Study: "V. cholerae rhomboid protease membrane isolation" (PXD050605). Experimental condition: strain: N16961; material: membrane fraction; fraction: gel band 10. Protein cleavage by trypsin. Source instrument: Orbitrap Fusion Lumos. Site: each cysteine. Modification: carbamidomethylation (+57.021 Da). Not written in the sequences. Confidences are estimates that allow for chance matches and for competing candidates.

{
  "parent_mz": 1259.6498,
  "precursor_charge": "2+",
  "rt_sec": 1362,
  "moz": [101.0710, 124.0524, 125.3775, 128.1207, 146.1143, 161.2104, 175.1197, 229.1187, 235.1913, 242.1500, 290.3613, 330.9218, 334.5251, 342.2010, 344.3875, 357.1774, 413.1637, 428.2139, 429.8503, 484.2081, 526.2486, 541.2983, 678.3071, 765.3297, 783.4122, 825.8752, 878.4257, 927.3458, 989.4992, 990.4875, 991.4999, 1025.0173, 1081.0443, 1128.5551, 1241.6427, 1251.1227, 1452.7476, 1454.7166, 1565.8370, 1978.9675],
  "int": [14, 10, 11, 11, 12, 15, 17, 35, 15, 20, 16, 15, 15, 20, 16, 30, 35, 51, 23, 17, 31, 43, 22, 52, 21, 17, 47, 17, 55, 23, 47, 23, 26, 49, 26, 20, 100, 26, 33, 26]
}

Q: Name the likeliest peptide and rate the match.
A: {"IDLQAPAEDLPNLHLLSESTGER": "90%"}

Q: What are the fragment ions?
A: 175.12 y_1 | 678.31 y_6 | 765.33 y_7 | 878.43 y_8 | 991.50 y_9 | 1128.56 y_10 | 1241.64 y_11 | 1452.75 y_13 | 1565.84 y_14 | 783.41 y_14^2+ | 989.50 y_18^2+ | 1025.02 y_19^2+ | 229.12 b_2 | 342.20 b_3 | 541.30 b_5 | 1251.12 precursor-17^2+ | 242.15 int(LQ) | 357.18 int(DLQ) | 428.21 int(DLQA) | 526.25 int(PAEDL) | 101.07 Imm-Q

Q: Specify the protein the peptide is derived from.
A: LPS-assembly lipoprotein LptE (lptE, Q9KTE8), residues 74 to 96.

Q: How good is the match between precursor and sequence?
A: From the calculated m/z, 1259.6428, an error of +5.5 ppm follows.

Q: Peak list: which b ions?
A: b2, b3 and b5.

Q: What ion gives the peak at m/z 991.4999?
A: m/z 991.4999 is due to y_9, that is, the last 9 residues (LLSESTGER), charge 1+.